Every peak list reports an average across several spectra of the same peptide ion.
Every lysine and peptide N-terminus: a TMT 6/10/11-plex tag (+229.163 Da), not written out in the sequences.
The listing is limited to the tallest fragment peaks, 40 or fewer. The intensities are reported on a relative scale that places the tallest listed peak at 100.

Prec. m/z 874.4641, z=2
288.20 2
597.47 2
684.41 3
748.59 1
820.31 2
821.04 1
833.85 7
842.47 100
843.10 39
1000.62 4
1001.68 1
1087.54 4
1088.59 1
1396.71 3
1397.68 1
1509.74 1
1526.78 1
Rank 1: M(ox)GNISPLTGSAGEIR
Estimated confidence: 0.60
Annotation:
- y2+, 288.20
- y10+, 1000.62
- y11+, 1087.54
- y10+ iso1, 1001.68

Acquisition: The specimen is from Zea mays. The experiment used CID for fragmentation. Expect fragment mass errors of up to 0.5 m/z.